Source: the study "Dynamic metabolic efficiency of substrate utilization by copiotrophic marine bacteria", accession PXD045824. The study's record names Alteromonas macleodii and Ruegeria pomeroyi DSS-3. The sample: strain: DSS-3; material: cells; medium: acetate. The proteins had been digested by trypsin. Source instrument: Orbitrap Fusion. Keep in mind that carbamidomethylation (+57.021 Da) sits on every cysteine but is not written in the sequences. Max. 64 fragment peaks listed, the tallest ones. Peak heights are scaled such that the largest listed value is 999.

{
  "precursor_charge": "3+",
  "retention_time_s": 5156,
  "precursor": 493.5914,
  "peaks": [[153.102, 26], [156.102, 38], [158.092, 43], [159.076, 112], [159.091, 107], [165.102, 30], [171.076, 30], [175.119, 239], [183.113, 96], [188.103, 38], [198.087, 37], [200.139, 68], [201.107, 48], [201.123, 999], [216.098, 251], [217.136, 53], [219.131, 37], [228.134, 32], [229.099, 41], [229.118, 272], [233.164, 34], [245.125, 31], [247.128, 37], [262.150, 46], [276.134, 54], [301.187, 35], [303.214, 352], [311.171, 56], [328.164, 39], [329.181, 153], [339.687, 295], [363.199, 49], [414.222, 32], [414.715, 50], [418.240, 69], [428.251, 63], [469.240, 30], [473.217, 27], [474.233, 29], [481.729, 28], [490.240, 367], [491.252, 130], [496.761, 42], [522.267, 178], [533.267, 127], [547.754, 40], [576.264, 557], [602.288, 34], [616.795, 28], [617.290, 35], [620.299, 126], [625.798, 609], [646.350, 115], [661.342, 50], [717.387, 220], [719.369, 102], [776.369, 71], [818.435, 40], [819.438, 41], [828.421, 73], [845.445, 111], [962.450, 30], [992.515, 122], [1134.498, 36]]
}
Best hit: SATNLFQAIDDKR, 0.99
Formula: C63H103N19O22 | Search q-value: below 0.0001 | Source protein: DNA ligase (ligA, Q5LST6) | Location: 510-522 | Species: Ruegeria pomeroyi | Measured neutral mass: 1477.752 Da | Order taken from the database: S1-A2, T3-L5
Identified fragments:
ion	m/z
y1-17	158.09
b2	159.08
y1	175.12
y2	303.21
int. TNL-18	311.17
int. TNL	329.18
y7-18^2+	414.22
y7-17^2+	414.72
y3	418.24
b5-18	469.24
y8^2+	496.76
y4	533.27
b6-17	617.29
y5	646.35
y6	717.39
y7-17	828.42
y7	845.45
y8	992.52